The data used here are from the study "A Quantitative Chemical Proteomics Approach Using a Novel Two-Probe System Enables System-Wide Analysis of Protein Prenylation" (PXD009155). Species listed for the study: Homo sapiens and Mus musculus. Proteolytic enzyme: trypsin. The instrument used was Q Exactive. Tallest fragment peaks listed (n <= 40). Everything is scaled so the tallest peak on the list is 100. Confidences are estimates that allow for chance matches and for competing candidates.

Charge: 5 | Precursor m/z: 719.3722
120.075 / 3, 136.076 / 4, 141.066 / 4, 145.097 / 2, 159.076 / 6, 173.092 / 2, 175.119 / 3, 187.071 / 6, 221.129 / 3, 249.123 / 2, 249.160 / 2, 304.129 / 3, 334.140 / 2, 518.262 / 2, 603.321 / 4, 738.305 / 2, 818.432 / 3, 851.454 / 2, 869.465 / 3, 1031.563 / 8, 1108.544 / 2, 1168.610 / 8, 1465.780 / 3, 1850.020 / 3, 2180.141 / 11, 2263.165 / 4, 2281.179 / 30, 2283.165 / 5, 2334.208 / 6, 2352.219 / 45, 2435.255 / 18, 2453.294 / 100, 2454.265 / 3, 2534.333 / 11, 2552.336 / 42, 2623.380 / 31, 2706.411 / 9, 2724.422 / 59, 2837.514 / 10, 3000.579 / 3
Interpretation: GEFTGTYITAVTATSNEIK(+14.02)ESPLHGTQNTINKR 60% / GEFTGTYITAVTATSNEIKE(+14.02)SPLHGTQNTINKR 25% / GEFTGTYITAVTATSNE(+14.02)IKESPLHGTQNTINKR 5%
Protein match: Avidin (AVD, P02701); Protein positions: 51-83
Peaks accounted for, taking the likeliest candidate: {"175.119": "y1", "1031.563": "y9", "1168.610": "y10", "1465.780": "y13", "1850.020": "y16", "2180.141": "y19", "2281.179": "y20", "2352.219": "y21", "2453.294": "y22", "818.432": "y22^3", "2552.336": "y23", "851.454": "y23^3", "2623.380": "y24", "2724.422": "y25", "2837.514": "y26", "3000.579": "y27", "187.071": "b2", "334.140": "b3", "2263.165": "y20-H2O", "2334.208": "y21-H2O", "2435.255": "y22-H2O", "2534.333": "y23-H2O", "2706.411": "y25-H2O", "738.305": "b7-H2O", "159.076": "a2", "145.097": "internal-TA-CO", "173.092": "internal-TA", "221.129": "internal-FT-CO", "249.123": "internal-FT", "136.076": "imm Y"}